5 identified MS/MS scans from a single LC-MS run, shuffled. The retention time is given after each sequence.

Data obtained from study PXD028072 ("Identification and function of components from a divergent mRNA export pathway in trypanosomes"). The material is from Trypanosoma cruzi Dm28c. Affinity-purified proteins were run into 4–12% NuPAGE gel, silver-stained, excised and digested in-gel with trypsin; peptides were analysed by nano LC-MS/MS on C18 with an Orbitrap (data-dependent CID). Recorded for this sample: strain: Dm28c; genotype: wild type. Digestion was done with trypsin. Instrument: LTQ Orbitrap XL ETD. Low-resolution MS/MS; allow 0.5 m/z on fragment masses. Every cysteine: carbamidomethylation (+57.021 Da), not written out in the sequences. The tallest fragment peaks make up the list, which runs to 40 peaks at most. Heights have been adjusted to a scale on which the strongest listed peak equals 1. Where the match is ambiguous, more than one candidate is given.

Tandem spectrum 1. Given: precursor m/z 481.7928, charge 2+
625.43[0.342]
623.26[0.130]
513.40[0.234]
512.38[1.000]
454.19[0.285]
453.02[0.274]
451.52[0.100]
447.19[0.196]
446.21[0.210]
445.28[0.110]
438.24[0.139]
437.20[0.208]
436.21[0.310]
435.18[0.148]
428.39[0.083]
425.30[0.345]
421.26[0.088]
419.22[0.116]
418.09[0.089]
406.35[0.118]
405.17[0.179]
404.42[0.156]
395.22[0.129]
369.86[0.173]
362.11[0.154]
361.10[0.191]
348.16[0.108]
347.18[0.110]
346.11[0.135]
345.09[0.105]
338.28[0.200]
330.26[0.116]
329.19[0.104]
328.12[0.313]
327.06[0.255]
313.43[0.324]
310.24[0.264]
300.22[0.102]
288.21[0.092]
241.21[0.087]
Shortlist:
1. (pyro)-QIILSHLR (prob. 0.99)
Fragment matches:
mz,ion
288.21,y2
310.24,a3
313.43,y5^2+
338.28,b3
425.30,y3
512.38,y4
513.40,y4 iso1
625.43,y5
RT (min): 49.2

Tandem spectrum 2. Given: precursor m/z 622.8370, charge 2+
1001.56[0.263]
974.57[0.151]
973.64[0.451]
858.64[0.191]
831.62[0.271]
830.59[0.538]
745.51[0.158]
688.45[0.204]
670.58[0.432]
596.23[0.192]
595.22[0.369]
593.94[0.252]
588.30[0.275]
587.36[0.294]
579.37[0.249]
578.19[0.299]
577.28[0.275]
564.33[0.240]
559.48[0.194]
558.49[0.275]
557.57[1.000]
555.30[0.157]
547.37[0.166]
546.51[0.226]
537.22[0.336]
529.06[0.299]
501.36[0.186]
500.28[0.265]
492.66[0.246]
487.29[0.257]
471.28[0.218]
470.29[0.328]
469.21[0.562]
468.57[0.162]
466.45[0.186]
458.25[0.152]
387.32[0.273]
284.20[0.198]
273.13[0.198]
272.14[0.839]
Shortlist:
1. STLLCIGLDPR (prob. 0.99)
Fragment matches:
mz,ion
272.14,y2
284.20,b3-H2O
387.32,y3
500.28,y4
529.06,y9^2+
557.57,y5
558.49,y5 iso1
670.58,y6
688.45,b6
745.51,b7
830.59,y7
831.62,y7 iso1
858.64,b8
973.64,b9
974.57,b9 iso1
RT (min): 54.5

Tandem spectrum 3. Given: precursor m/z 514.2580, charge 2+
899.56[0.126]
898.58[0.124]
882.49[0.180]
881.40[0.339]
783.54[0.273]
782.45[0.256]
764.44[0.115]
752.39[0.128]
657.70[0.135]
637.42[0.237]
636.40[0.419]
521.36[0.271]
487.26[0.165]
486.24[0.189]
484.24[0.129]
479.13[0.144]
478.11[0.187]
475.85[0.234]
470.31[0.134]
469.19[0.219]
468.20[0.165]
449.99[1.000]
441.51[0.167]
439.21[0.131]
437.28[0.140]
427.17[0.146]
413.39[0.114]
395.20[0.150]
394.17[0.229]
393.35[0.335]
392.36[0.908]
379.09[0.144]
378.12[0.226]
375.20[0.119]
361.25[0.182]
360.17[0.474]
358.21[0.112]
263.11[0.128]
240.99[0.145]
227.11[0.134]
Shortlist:
1. (ac)-SDFDKFVK (prob. 0.99)
Fragment matches:
mz,ion
227.11,b2-H2O
392.36,b3 or y6^2+
449.99,y7^2+
521.36,y4
636.40,y5
764.44,b6-H2O
782.45,b6
783.54,y6
881.40,b7
882.49,b7 iso1
898.58,y7
RT (min): 45.5

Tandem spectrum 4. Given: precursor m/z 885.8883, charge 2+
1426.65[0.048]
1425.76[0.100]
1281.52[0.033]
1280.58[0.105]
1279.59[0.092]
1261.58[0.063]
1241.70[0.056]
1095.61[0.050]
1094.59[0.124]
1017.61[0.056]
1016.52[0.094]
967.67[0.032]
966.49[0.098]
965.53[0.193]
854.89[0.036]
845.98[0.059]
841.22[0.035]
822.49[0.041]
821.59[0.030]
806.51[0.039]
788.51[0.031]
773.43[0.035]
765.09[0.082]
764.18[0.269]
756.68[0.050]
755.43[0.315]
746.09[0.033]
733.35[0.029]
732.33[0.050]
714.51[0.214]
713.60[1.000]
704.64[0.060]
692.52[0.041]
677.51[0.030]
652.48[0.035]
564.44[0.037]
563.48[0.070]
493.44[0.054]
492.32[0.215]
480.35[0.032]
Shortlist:
1. DETPSFEGSEEAPFTK (prob. 0.99)
Fragment matches:
mz,ion
492.32,y4
493.44,y4 iso1
563.48,y5
677.51,b6
692.52,y6
713.60,y13^2+
764.18,y14^2+
788.51,b7-H2O
806.51,b7
821.59,y7
965.53,y9
966.49,y9 iso1
1094.59,y10
1095.61,y10 iso1
1241.70,y11
1261.58,b12-H2O
1279.59,b12
1425.76,y13
1426.65,y13 iso1
RT (min): 48.4

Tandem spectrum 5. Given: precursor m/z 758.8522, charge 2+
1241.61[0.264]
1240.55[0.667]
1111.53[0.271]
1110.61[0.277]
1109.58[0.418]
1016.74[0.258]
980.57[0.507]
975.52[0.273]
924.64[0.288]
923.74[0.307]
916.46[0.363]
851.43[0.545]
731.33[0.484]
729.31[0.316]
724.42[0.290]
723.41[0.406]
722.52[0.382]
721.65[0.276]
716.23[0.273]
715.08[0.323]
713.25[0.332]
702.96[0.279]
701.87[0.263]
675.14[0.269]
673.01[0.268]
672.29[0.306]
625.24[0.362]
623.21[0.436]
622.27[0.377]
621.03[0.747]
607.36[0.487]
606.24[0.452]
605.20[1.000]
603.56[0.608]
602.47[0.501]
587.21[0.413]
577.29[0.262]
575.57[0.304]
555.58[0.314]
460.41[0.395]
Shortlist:
1. LYMEEEDFTALR (prob. 0.99)
Fragment matches:
mz,ion
460.41,y4
555.58,y9^2+
607.36,y5
621.03,y10^2+
722.52,y6
851.43,y7
980.57,y8
1109.58,y9
1110.61,y9 iso1
1240.55,y10
1241.61,y10 iso1
RT (min): 54.2